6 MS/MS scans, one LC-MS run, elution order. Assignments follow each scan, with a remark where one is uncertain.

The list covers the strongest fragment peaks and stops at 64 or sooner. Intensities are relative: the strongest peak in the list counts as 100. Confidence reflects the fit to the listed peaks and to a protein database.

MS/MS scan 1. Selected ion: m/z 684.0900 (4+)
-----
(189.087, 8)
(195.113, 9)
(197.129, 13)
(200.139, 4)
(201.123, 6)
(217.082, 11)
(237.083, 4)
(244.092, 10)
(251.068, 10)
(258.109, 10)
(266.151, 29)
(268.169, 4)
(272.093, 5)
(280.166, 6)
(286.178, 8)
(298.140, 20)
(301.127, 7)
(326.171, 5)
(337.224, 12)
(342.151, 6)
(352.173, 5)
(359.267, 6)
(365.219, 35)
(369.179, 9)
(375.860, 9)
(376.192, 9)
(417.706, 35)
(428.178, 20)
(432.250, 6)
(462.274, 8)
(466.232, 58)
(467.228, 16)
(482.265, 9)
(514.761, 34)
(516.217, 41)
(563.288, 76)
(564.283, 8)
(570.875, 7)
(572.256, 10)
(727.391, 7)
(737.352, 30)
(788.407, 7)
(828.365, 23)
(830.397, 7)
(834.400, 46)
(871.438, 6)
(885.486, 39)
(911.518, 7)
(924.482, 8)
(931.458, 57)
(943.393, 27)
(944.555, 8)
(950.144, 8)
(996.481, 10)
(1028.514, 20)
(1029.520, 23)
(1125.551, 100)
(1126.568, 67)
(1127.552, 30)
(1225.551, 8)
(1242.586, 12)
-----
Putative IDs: {"[+43.0058]-GGGPEEPARC[+57.0215]AELLQPPPPAPSPLPR": "60%", "another sequence or form": "40%"}
Neutral mass: 2732.331 Da
Interpreted peaks: none

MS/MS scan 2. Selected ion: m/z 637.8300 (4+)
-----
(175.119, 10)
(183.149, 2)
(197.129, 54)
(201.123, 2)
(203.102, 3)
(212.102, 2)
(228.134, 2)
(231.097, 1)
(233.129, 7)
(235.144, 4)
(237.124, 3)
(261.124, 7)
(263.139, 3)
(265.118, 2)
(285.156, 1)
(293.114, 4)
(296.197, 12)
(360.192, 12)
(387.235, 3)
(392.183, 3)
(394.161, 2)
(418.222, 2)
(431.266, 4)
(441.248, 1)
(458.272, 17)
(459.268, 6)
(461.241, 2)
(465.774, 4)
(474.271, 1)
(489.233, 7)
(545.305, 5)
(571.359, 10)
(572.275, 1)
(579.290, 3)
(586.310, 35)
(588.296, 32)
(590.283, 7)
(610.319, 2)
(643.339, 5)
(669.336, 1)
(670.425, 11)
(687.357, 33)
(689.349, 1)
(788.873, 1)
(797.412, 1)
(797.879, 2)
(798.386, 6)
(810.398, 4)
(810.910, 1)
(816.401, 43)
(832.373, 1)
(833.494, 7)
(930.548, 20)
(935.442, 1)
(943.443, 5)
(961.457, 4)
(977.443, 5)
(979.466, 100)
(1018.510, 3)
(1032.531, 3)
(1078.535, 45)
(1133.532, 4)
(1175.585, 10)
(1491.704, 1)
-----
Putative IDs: {"[+43.0058]-MALDRVAKSMKVPVYETPAGWR": "90%"}
PTMs: carbamylation on the N-terminus; Matched intensity: 73%; Neutral mass: 2547.291 Da
Interpreted peaks:
-----
(175.119, 10) "y1"
(183.149, 2) "?"
(197.129, 54) "internal VP"
(201.123, 2) "?"
(203.102, 3) "internal ET-CO"
(212.102, 2) "?"
(228.134, 2) "?"
(231.097, 1) "internal ET"
(233.129, 7) "?"
(235.144, 4) "internal VY-CO"
(237.124, 3) "?"
(261.124, 7) "?"
(263.139, 3) "internal VY"
(265.118, 2) "internal YE-CO"
(285.156, 1) "?"
(293.114, 4) "internal YE"
(296.197, 12) "internal VPV"
(360.192, 12) "internal PVY"
(387.235, 3) "?"
(392.183, 3) "internal VYE"
(394.161, 2) "internal YET"
(418.222, 2) "y3"
(431.266, 4) "?"
(441.248, 1) "?"
(458.272, 17) "?"
(459.268, 6) "?"
(461.241, 2) "?"
(465.774, 4) "?"
(474.271, 1) "?"
(489.233, 7) "internal PVYE"
(545.305, 5) "?"
(571.359, 10) "?"
(572.275, 1) "?"
(579.290, 3) "y10-H2O(2+)"
(586.310, 35) "y5"
(588.296, 32) "y10(2+)"
(590.283, 7) "internal PVYET"
(610.319, 2) "?"
(643.339, 5) "?"
(669.336, 1) "?"
(670.425, 11) "?"
(687.357, 33) "y6"
(689.349, 1) "?"
(788.873, 1) "?"
(797.412, 1) "?"
(797.879, 2) "?"
(798.386, 6) "y7-H2O"
(810.398, 4) "?"
(810.910, 1) "y14(2+)"
(816.401, 43) "y7"
(832.373, 1) "?"
(833.494, 7) "?"
(930.548, 20) "?"
(935.442, 1) "?"
(943.443, 5) "?"
(961.457, 4) "y8-H2O"
(977.443, 5) "?"
(979.466, 100) "y8"
(1018.510, 3) "?"
(1032.531, 3) "?"
(1078.535, 45) "y9"
(1133.532, 4) "?"
(1175.585, 10) "y10"
(1491.704, 1) "?"
-----

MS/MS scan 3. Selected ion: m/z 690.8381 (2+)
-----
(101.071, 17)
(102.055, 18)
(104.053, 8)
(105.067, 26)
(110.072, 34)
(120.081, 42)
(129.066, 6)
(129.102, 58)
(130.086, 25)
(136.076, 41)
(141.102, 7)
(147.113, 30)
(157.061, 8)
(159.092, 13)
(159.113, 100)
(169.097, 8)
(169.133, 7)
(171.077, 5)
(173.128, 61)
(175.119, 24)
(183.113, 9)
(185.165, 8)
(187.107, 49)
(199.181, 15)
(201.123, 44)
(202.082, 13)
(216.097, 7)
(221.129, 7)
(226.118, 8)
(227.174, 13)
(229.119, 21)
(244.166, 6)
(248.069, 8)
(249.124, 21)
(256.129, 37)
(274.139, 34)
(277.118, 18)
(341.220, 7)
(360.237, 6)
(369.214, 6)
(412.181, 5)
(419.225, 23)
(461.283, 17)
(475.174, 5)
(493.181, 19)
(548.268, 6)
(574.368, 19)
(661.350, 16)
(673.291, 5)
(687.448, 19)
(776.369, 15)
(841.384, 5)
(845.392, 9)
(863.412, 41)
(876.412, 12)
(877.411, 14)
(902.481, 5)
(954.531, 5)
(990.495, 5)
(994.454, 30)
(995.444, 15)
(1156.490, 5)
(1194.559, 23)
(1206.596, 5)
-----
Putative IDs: {"SVSLMSDLEGNTK": "99%"}
PTMs: none; Matched intensity: 43%; Neutral mass: 1379.662 Da
Interpreted peaks:
-----
(101.071, 17) "?"
(102.055, 18) "imm(E)"
(104.053, 8) "imm(M)"
(105.067, 26) "?"
(110.072, 34) "?"
(120.081, 42) "?"
(129.066, 6) "?"
(129.102, 58) "y1-H2O"
(130.086, 25) "y1-NH3"
(136.076, 41) "?"
(141.102, 7) "?"
(147.113, 30) "y1"
(157.061, 8) "?"
(159.092, 13) "?"
(159.113, 100) "a2"
(169.097, 8) "b2-H2O"
(169.133, 7) "?"
(171.077, 5) "?"
(173.128, 61) "?"
(175.119, 24) "?"
(183.113, 9) "?"
(185.165, 8) "?"
(187.107, 49) "b2"
(199.181, 15) "?"
(201.123, 44) "?"
(202.082, 13) "?"
(216.097, 7) "?"
(221.129, 7) "?"
(226.118, 8) "?"
(227.174, 13) "?"
(229.119, 21) "?"
(244.166, 6) "?"
(248.069, 8) "?"
(249.124, 21) "?"
(256.129, 37) "b3-H2O"
(274.139, 34) "b3"
(277.118, 18) "?"
(341.220, 7) "?"
(360.237, 6) "?"
(369.214, 6) "b4-H2O"
(412.181, 5) "?"
(419.225, 23) "y4"
(461.283, 17) "?"
(475.174, 5) "?"
(493.181, 19) "?"
(548.268, 6) "y5"
(574.368, 19) "?"
(661.350, 16) "y6"
(673.291, 5) "?"
(687.448, 19) "?"
(776.369, 15) "?"
(841.384, 5) "?"
(845.392, 9) "y8-H2O"
(863.412, 41) "y8"
(876.412, 12) "?"
(877.411, 14) "?"
(902.481, 5) "?"
(954.531, 5) "?"
(990.495, 5) "?"
(994.454, 30) "y9"
(995.444, 15) "?"
(1156.490, 5) "?"
(1194.559, 23) "y11"
(1206.596, 5) "?"
-----

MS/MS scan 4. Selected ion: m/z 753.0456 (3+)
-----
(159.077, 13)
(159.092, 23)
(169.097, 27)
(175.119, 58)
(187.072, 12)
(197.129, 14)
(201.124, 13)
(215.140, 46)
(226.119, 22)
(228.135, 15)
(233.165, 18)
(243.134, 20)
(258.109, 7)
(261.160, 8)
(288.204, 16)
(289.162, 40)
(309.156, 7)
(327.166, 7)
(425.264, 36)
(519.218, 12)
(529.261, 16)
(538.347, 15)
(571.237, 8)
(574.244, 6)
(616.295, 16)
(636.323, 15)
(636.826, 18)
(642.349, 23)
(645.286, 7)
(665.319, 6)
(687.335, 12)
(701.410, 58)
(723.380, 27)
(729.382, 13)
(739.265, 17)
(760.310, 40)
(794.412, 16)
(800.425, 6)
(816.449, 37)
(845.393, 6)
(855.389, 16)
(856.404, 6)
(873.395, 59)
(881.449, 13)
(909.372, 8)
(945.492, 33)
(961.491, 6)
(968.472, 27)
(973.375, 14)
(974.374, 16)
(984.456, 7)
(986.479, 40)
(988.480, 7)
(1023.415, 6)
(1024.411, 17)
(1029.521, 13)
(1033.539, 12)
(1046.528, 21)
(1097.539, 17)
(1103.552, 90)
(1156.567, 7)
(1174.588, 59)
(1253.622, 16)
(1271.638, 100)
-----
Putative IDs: {"ADASKGDDLLPAGTEDYIHIR": "99%"}
PTMs: none; Matched intensity: 57%; Neutral mass: 2256.115 Da
Interpreted peaks:
-----
(159.077, 13) "a2"
(159.092, 23) "?"
(169.097, 27) "internal PA"
(175.119, 58) "y1"
(187.072, 12) "b2"
(197.129, 14) "?"
(201.124, 13) "?"
(215.140, 46) "?"
(226.119, 22) "internal PAG"
(228.135, 15) "?"
(233.165, 18) "?"
(243.134, 20) "?"
(258.109, 7) "b3"
(261.160, 8) "?"
(288.204, 16) "y2"
(289.162, 40) "?"
(309.156, 7) "?"
(327.166, 7) "internal PAGT"
(425.264, 36) "y3"
(519.218, 12) "?"
(529.261, 16) "?"
(538.347, 15) "y4"
(571.237, 8) "internal PAGTED"
(574.244, 6) "?"
(616.295, 16) "?"
(636.323, 15) "y11(2+)"
(636.826, 18) "y11(2+) M+1"
(642.349, 23) "?"
(645.286, 7) "b7"
(665.319, 6) "?"
(687.335, 12) "?"
(701.410, 58) "y5"
(723.380, 27) "?"
(729.382, 13) "?"
(739.265, 17) "?"
(760.310, 40) "b8"
(794.412, 16) "?"
(800.425, 6) "?"
(816.449, 37) "?"
(845.393, 6) "?"
(855.389, 16) "b9-H2O"
(856.404, 6) "?"
(873.395, 59) "b9"
(881.449, 13) "?"
(909.372, 8) "?"
(945.492, 33) "?"
(961.491, 6) "?"
(968.472, 27) "b10-H2O"
(973.375, 14) "?"
(974.374, 16) "?"
(984.456, 7) "?"
(986.479, 40) "b10"
(988.480, 7) "?"
(1023.415, 6) "?"
(1024.411, 17) "?"
(1029.521, 13) "?"
(1033.539, 12) "?"
(1046.528, 21) "y8"
(1097.539, 17) "?"
(1103.552, 90) "y9"
(1156.567, 7) "y10-H2O"
(1174.588, 59) "y10"
(1253.622, 16) "y11-H2O"
(1271.638, 100) "y11"
-----

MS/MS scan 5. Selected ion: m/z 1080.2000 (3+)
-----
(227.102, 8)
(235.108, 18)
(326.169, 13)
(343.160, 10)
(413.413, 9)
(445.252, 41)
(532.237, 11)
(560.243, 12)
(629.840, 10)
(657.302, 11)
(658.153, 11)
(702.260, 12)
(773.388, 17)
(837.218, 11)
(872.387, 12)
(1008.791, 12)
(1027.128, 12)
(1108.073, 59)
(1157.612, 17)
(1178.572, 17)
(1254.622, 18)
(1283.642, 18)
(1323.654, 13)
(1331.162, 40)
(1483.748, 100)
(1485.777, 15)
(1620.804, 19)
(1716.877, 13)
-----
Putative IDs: {"FSIDNPGYEPEVVAVHPGGDTVAIGGVDGNVR picked at isotope +1": "85%", "FSIDN[+0.9840]PGYEPEVVAVHPGGDTVAIGGVDGNVR": "5%"}
PTMs: none; Matched intensity: 58%; Neutral mass: 3237.578 Da (M+1 peak)
Interpreted peaks, taking the likeliest candidate:
-----
(227.102, 8) "internal EP"
(235.108, 18) "b2"
(326.169, 13) "internal PEV"
(343.160, 10) "internal IDN"
(413.413, 9) "?"
(445.252, 41) "y4"
(532.237, 11) "?"
(560.243, 12) "?"
(629.840, 10) "?"
(657.302, 11) "?"
(658.153, 11) "?"
(702.260, 12) "?"
(773.388, 17) "y8"
(837.218, 11) "?"
(872.387, 12) "?"
(1008.791, 12) "?"
(1027.128, 12) "?"
(1108.073, 59) "y23(2+)"
(1157.612, 17) "?"
(1178.572, 17) "?"
(1254.622, 18) "?"
(1283.642, 18) "?"
(1323.654, 13) "?"
(1331.162, 40) "y27(2+)"
(1483.748, 100) "y16"
(1485.777, 15) "?"
(1620.804, 19) "y17"
(1716.877, 13) "?"
-----

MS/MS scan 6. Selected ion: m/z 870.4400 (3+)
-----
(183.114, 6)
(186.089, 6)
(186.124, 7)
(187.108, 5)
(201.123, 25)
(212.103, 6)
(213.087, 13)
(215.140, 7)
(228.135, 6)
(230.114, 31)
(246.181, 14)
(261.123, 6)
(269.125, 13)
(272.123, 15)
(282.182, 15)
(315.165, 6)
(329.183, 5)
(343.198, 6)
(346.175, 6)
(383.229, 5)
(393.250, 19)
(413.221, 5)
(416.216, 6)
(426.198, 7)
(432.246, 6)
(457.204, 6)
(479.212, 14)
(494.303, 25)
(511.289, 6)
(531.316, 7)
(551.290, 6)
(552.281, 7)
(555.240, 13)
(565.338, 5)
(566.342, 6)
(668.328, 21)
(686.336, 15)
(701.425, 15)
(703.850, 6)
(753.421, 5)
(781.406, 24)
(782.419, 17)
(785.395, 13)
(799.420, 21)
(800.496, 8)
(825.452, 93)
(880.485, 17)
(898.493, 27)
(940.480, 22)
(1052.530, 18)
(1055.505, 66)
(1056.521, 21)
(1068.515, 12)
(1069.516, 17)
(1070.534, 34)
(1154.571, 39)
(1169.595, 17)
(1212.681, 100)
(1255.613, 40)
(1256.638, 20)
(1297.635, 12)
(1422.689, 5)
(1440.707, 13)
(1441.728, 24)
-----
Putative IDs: {"EEGKEILVGDVGQTVDDPYATFVK": "99%"}
PTMs: none; Matched intensity: 63%; Neutral mass: 2608.298 Da
Interpreted peaks:
-----
(183.114, 6) "internal TV-H2O"
(186.089, 6) "internal GQ"
(186.124, 7) "internal GK"
(187.108, 5) "?"
(201.123, 25) "internal TV"
(212.103, 6) "internal QT-H2O"
(213.087, 13) "internal DP"
(215.140, 7) "?"
(228.135, 6) "?"
(230.114, 31) "internal QT"
(246.181, 14) "y2"
(261.123, 6) "internal PY"
(269.125, 13) "?"
(272.123, 15) "internal VGD"
(282.182, 15) "?"
(315.165, 6) "internal EGK"
(329.183, 5) "internal QTV"
(343.198, 6) "?"
(346.175, 6) "?"
(383.229, 5) "?"
(393.250, 19) "y3"
(413.221, 5) "y7(2+)"
(416.216, 6) "?"
(426.198, 7) "b4-H2O"
(432.246, 6) "?"
(457.204, 6) "?"
(479.212, 14) "?"
(494.303, 25) "y4"
(511.289, 6) "?"
(531.316, 7) "?"
(551.290, 6) "?"
(552.281, 7) "?"
(555.240, 13) "b5-H2O"
(565.338, 5) "y5"
(566.342, 6) "?"
(668.328, 21) "b6-H2O"
(686.336, 15) "b6"
(701.425, 15) "?"
(703.850, 6) "?"
(753.421, 5) "?"
(781.406, 24) "b7-H2O"
(782.419, 17) "?"
(785.395, 13) "?"
(799.420, 21) "b7"
(800.496, 8) "?"
(825.452, 93) "y7"
(880.485, 17) "b8-H2O"
(898.493, 27) "b8"
(940.480, 22) "y8"
(1052.530, 18) "b10-H2O"
(1055.505, 66) "y9"
(1056.521, 21) "?"
(1068.515, 12) "?"
(1069.516, 17) "?"
(1070.534, 34) "b10"
(1154.571, 39) "y10"
(1169.595, 17) "b11"
(1212.681, 100) "?"
(1255.613, 40) "y11"
(1256.638, 20) "?"
(1297.635, 12) "?"
(1422.689, 5) "y13-H2O"
(1440.707, 13) "y13"
(1441.728, 24) "?"
-----

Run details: The origin of the sample is Homo sapiens. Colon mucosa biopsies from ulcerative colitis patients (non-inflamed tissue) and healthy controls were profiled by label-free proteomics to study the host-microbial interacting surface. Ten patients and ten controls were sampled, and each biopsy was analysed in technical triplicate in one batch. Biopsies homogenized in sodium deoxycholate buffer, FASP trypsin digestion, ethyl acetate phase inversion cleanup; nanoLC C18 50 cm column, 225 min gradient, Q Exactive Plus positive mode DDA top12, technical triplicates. Conditions of this sample: material: colon mucosa biopsy (sigmoid); clinical group: healthy control; method: nanoLC C18, Q Exactive Plus, positive DDA, label-free. The method of fragmentation was HCD.